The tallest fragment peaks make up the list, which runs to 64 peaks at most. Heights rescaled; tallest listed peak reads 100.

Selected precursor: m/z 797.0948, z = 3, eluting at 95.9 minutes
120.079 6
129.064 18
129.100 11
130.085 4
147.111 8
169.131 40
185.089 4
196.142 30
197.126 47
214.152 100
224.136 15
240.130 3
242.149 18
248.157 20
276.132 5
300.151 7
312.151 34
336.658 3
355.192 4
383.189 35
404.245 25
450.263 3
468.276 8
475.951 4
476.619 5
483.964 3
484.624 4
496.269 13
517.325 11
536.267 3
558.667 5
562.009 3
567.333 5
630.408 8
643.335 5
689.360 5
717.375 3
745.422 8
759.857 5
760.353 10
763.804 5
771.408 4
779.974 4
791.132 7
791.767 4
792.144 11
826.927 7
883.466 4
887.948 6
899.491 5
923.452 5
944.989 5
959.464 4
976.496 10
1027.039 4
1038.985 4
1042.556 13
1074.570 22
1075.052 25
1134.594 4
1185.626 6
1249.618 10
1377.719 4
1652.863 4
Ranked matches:
- QIPVDAIFQKDEM[+15.9949]IDIIGVTK | confident
Molecular formula: C107H177N25O34S
Calculated mass: 2388.2610 Da
Intensity explained: 58%
Bonds covered: 13 of 20
Neutral mass: 2388.263 Da
Residues whose order the peaks leave open: Q1-I2, P3-V4, D5-A6, F8-Q9, E12-I14, G18-V19
Fragment ions:
y1 +K	147.111
y2 +T	248.157
y4 +GV	404.245
y5 +I	517.325
y6 +I	630.408
y7 +D	745.422
y10 +EM[+15.9949]I	1134.594
y11 +D	1249.618
y12 +K	1377.719
y12++	689.360
y14 +FQ	1652.863
y14++	826.927
y15++ +I	883.466
y17++ +DA	976.496
y19++ +PV	1074.570
b2 +QI	242.149
y1-H2O	129.100
y1-NH3	130.085
y11-CH4SO	1185.626
y19-CH4SO++	1042.556
b2-H2O	224.136
b5-NH3	536.267
a2	214.152
int. DAI	300.151
int. PVD	312.151
int. PVDA	383.189
int. PVDAI	496.269
int. PVDAIF	643.335
F immonium	120.079

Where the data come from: Sample details: organism: Nicotiana benthamiana. The peptides come from proteins digested with trypsin. MS instrument: Orbitrap Exploris 480 | fragmentation: HCD.